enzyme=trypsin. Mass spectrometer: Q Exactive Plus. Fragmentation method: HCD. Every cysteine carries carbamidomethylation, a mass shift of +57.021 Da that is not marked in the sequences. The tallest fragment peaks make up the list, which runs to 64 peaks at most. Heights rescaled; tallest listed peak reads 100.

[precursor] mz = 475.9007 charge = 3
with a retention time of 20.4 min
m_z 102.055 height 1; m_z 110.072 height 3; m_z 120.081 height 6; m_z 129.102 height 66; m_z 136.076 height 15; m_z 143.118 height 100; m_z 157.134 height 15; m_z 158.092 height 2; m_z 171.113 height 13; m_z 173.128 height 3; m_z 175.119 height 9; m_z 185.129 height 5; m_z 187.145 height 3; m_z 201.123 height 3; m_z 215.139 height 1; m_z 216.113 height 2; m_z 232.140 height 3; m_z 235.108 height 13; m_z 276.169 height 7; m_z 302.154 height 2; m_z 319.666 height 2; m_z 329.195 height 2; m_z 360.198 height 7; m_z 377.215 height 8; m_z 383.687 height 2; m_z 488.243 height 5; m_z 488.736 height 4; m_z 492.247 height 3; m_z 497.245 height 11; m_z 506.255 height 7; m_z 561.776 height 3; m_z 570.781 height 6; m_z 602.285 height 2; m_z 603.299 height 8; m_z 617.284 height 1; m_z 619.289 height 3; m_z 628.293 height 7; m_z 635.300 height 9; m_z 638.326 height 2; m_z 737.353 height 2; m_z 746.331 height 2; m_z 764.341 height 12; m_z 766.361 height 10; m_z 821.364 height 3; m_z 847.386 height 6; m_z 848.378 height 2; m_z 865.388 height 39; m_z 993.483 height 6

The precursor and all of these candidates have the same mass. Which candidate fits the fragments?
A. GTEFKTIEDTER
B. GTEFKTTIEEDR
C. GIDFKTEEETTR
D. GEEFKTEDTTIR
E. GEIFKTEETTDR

Which one? C, GIDFKTEEETTR. Matched b and y ions: 2 for A, 1 for B, 12 for C, 2 for D and 2 for E.

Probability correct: 99%
Peak annotations: 143.118 is a2; 865.388 is y7; 171.113 is b2; 764.341 is y6; 497.245 is y8^2; 635.300 is y5; 175.119 is y1; 377.215 is y3; 276.169 is y2; 628.293 is y10^2; 506.255 is y4; 570.781 is y9^2; 847.386 is y7-H2O; 993.483 is y8; 120.081 is imm. F; 488.243 is y4-H2O; 488.736 is y8-NH3^2; 561.776 is y9-H2O^2; 492.247 is int DFKT; 619.289 is y10-H2O^2; 746.331 is y6-H2O; 158.092 is y1-NH3; 617.284 is y5-H2O; 102.055 is imm. E